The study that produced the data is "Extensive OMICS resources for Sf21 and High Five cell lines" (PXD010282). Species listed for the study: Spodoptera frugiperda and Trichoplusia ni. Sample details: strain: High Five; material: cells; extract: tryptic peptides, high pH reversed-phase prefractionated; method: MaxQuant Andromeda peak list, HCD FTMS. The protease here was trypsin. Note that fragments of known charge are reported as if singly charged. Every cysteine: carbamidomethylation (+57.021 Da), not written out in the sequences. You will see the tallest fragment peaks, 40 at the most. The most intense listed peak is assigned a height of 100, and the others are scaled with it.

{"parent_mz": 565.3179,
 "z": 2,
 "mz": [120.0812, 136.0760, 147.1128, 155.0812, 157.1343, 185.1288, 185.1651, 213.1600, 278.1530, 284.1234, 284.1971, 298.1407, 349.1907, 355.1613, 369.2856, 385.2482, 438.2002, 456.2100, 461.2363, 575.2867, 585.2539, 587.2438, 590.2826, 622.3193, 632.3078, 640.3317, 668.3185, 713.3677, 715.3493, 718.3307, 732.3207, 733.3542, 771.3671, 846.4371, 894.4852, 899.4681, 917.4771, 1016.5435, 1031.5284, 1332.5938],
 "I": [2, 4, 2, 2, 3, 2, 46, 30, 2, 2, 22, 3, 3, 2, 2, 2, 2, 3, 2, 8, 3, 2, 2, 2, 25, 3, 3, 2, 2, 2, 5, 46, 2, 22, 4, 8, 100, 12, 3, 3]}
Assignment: IVALTGPEAMK (secure, 99%)
Calculated mass: 1128.6213 Da | Precursor error: -0.0 ppm | Intensity explained: 87% | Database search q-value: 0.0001 | Organism: Trichoplusia ni | Neutral mass: 1128.621 Da | Stretches of unproven order: P7-E8
Peaks accounted for:
  917.4771 y9
  733.3542 y7
  185.1651 a2
  213.1600 b2
  632.3078 y6
  284.1971 b3
  846.4371 y8
  1016.5435 y10
  575.2867 y5
  899.4681 y9-H2O
  349.1907 y3
  157.1343 internal AL-CO
  298.1407 internal PEA
  278.1530 y2
  715.3493 y7-H2O
  355.1613 internal GPEA
  185.1288 internal AL
  147.1128 y1
  284.1234 internal GPE
  155.0812 internal GP